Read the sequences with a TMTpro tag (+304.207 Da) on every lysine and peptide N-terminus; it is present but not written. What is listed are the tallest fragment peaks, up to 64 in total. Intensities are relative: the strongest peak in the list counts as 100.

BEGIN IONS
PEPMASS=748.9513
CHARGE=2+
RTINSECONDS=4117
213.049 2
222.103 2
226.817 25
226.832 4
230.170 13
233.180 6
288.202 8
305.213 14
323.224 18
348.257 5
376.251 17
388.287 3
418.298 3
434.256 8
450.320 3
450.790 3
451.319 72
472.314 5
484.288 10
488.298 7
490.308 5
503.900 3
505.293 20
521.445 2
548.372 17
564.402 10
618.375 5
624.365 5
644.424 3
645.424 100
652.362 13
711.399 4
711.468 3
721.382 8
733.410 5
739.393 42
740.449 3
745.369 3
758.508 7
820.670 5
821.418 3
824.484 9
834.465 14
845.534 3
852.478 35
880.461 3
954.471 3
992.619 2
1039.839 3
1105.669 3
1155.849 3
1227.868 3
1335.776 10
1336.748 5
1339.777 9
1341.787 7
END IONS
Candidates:
* AEFSLPPK 99%
Share of listed intensity explained: 64%
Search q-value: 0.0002
From protein: Endonuclease/exonuclease/phosphatase domain-containing protein (Bd2360, Q6MKM8)
Species: Bdellovibrio bacteriovorus
Precursor neutral mass: 1495.888 Da
Identified fragments: 451.319 = y1, 548.372 = y2, 645.424 = y3, 758.508 = y4, 845.534 = y5, 376.251 = b1, 505.293 = b2, 652.362 = b3, 739.393 = b4, 852.478 = b5, 488.298 = y6-NH3(2+), 721.382 = b4-H2O, 834.465 = b5-H2O, 348.257 = a1, 624.365 = a3, 711.399 = a4, 824.484 = a5, 305.213 = whole tag

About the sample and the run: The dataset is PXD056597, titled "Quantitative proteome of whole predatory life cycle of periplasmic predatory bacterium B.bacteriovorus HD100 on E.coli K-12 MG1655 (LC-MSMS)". Organism(s): Bdellovibrio bacteriovorus HD100. enzyme=trypsin. These spectra were measured on Orbitrap Fusion Lumos.